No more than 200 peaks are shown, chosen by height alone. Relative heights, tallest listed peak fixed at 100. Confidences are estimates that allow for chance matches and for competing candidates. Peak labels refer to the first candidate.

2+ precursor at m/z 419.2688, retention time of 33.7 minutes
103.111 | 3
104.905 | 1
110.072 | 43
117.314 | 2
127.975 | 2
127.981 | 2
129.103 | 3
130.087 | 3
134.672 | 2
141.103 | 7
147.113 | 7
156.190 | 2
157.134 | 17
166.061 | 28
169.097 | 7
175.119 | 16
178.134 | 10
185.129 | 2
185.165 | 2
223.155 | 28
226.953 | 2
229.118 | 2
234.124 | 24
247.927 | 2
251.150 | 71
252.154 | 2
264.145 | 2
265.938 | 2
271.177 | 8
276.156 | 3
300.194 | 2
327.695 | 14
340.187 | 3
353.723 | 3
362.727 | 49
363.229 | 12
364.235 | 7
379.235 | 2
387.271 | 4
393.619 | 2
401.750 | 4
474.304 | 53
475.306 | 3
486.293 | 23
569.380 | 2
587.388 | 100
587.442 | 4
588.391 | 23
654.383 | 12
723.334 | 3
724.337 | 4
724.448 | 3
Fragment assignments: {"175.12": "y1 +R", "387.27": "y3 +VL", "474.30": "y4 +S", "587.39": "y5 +L", "724.45": "y6 +H", "362.73": "y6++", "251.15": "b2 +LH", "271.18": "y2-NH3", "569.38": "y5-H2O", "353.72": "y6-H2O++", "223.16": "a2", "300.19": "internal LSV", "110.07": "immonium H", "252.15": "b2 iso1", "363.23": "y6++ iso1", "475.31": "y4 iso1", "588.39": "y5 iso1"}
Proposed sequence: LHLSVLR [99%]
PTMs: none; Elemental formula: C38H68N12O9; Theoretical neutral mass: 836.5232 Da; Precursor error: -0.2 ppm; Cleavages seen: 5 of 6; Neutral mass: 836.523 Da; Residues the ladder does not order: V5-L6

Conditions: The sample under study is from Homo sapiens. Sample details: material: cerebrospinal fluid. For digestion, trypsin was used. Data acquired on Q Exactive HF.